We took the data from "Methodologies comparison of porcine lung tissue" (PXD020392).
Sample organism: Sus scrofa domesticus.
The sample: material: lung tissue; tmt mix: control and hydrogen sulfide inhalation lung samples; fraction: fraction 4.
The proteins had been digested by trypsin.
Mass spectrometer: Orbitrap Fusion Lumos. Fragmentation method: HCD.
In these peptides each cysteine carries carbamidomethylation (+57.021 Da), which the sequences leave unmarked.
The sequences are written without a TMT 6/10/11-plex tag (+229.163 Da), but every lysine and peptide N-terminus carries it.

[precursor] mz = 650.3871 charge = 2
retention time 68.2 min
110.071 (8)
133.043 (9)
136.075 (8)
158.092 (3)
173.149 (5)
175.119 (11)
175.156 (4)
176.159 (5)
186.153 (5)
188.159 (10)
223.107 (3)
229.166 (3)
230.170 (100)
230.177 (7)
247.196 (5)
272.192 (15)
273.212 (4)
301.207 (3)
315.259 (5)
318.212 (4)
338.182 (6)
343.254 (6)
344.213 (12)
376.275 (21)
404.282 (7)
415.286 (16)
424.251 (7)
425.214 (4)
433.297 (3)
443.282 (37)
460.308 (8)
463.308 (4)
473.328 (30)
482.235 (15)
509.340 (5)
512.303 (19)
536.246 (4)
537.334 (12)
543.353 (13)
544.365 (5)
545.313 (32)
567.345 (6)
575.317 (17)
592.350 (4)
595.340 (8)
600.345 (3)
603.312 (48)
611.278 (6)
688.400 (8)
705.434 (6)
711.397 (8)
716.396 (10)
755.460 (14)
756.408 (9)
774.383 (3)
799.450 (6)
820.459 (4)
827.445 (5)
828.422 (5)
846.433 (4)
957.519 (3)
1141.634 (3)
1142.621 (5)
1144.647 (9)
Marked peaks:
ion	m/z
H immonium	110.071
intact tag	230.170
a1	315.259
b1	343.254
y4-H2O 2+	344.213
y1	376.275
y2	463.308
a3	567.345
y3-NH3	575.317
y3	592.350
b3	595.340
y4	705.434
y5	820.459
y6	957.519
Peptide candidates:
#1 LHDIESK [99%]
Modifications: only the fixed ones
Formula: C52[13C]8H100N12[15N]2O17
Share of listed intensity explained: 30%
Backbone bonds with an ion: 6 of 6
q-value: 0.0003
Neutral mass: 1298.760 Da
Residues whose order the peaks leave open: none